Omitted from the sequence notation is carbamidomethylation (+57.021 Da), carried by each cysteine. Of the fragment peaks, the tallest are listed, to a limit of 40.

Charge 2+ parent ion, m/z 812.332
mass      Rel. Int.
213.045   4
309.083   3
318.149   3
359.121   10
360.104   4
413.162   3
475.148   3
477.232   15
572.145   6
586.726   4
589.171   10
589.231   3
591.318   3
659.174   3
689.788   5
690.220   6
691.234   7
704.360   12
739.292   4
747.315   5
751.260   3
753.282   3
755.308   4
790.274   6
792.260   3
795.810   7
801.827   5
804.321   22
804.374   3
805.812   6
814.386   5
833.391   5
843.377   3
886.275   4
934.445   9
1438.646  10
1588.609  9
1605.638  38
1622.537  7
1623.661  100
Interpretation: NDEDDTTENINESK (prob. 99%)
Calculated monoisotopic mass: 1622.6544 Da
Intensity explained: 50%
Backbone bonds with an ion: 7 of 13
Protein: Protein MLP1 (MLP1, Q02455)
Residues: 1841-1854
Organism: Saccharomyces cerevisiae
Observed mass: 1622.649 Da
Order not shown by the fragments: D2-E3, N9-I10, N11-K14
Peaks accounted for: 1623.661 = p, 477.232 = y4, 704.360 = y6, 359.121 = b3, 589.171 = b5, 934.445 = y8, 690.220 = b6, 572.145 = b5-NH3, 833.391 = y7, 755.308 = y13²⁺, 360.104 = internal DED

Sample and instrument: The biological material was derived from Saccharomyces cerevisiae. Vacuoles were isolated from wild-type and vps35 deletion Saccharomyces cerevisiae grown to stationary phase and analysed by label-free proteomics. The aim was to identify retromer cargoes that accumulate in vacuoles when the retromer subunit Vps35 is missing. Recorded for this sample: strain: BY4741; material: isolated vacuoles; genotype: vps35 deletion; time: stationary phase. Enzyme: trypsin. Instrument: timsTOF Pro.